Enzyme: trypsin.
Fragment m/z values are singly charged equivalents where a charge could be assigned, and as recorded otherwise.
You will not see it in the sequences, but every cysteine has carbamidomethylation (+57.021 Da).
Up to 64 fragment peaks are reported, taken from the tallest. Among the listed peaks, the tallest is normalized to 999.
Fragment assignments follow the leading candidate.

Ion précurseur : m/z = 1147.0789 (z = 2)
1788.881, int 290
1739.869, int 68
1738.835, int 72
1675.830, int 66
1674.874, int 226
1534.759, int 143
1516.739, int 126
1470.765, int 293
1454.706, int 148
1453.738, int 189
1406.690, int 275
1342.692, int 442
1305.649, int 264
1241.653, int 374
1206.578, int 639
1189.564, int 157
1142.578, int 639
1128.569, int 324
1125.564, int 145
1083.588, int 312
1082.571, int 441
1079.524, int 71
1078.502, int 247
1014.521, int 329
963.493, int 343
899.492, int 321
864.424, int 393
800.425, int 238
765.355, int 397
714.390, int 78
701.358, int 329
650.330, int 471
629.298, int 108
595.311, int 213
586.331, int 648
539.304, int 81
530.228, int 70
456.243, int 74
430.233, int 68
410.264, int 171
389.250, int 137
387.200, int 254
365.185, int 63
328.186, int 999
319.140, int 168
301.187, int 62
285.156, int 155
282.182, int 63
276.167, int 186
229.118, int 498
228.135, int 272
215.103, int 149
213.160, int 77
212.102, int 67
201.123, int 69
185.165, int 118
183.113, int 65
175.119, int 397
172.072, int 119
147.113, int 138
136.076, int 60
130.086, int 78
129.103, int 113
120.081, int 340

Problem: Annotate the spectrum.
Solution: imm. F (120.081), internal NG (172.072), y1 (175.119), internal VL-CO (185.165), a2 (201.123), internal VL (213.160), internal DV (215.103), internal LN (228.135), b2 (229.118), y2 (276.167), internal LNG (285.156), internal NGF (319.140), b3 (328.186), y3 (389.250), y5-CH4SO (586.331), b6-NH3 (595.311), y5 (650.330), y6-CH4SO (701.358), y6 (765.355), y7-CH4SO (800.425), y7 (864.424), y8-CH4SO (899.492), y8 (963.493), y9-CH4SO (1014.521), y10-CH4SO (1142.578), y10-NH3 (1189.564), y10 (1206.578), y11-CH4SO (1241.653), y11 (1305.649), y12-CH4SO (1342.692), y12 (1406.690), y13-H2O (1516.739), y13 (1534.759), y15 (1738.835), b16-H2O (1739.869), y16-CH4SO (1788.881)

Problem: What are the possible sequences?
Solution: LDVLNGFQTVQDVVDNM[Oxidation]LTR
Reliability: 99%

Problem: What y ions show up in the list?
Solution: y1, y2, y3, y5, y6, y7, y8, y10, y11, y12, y13 and y15.

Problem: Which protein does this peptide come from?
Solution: Uncharacterized protein LOC118278240 (LOC118278240, A0A9R0EQZ3, Spodoptera frugiperda), residues 15 to 34; the same sequence is also encoded elsewhere (other genes: 1).

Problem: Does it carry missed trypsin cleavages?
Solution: Missed sites: 0.